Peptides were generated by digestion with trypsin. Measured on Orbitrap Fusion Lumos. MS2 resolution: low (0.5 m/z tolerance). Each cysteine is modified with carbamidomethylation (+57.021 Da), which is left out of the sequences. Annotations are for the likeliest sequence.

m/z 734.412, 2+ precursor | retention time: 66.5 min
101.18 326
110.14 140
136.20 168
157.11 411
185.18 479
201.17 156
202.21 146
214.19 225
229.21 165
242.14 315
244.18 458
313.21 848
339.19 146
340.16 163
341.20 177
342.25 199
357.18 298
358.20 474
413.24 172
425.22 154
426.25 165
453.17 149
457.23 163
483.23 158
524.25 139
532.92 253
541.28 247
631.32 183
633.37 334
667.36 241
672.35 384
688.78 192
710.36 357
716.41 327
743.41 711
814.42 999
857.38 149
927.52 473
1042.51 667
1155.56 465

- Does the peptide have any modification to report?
  None.

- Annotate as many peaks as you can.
  y8	814.42
b3	313.21
y7	743.41
y10	1042.51
b2	185.18
y3	358.20
y9	927.52
y11	1155.56
y2	244.18
a2	157.11
y6	672.35
b5	541.28
y3-17	341.20
b4	426.25
y3-18	340.16
b5-17	524.25

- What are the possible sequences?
  ALQLDIAASNINPK
Chance of being right: 99%